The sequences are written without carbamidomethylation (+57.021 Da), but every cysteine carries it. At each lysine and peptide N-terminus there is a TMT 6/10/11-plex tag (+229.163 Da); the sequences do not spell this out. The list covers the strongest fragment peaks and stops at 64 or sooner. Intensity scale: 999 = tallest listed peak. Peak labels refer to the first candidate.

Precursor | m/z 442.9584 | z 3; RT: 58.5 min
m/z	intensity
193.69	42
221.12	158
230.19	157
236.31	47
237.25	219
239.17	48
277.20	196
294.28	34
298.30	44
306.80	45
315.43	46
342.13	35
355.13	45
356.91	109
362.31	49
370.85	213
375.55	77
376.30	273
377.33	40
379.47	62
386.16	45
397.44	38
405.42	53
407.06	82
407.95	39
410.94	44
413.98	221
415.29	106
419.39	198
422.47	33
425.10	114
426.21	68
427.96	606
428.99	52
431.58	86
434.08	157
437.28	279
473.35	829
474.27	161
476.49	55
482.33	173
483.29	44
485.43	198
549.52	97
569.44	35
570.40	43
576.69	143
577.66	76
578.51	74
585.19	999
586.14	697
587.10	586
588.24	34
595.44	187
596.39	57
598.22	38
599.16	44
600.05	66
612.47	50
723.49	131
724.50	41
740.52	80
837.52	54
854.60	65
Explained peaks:
237.25 → y2++
370.85 → b4++
376.30 → y1
377.33 → y1 iso1
386.16 → b1
427.96 → b5++
437.28 → p-H2O+++
473.35 → y2
474.27 → y2 iso1
476.49 → b6++
482.33 → b2-NH3
483.29 → b2-NH3 iso1
570.40 → y3-NH3
595.44 → b3-NH3
596.39 → b3-NH3 iso1
612.47 → b3
740.52 → b4
854.60 → b5
Likeliest peptide: RLLQNPK
Chance of being right: 0.95
Competing matches: none in contention
Mass error: -1.2 ppm
Bond coverage: 5 of 6

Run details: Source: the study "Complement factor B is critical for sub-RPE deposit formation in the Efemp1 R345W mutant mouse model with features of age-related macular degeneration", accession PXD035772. The sample derives from Mus musculus. The proteins underwent trypsin digestion. Which instrument and fragmentation? Orbitrap Fusion Lumos and CID. Fragment masses are of low resolution, good to about 0.5 m/z.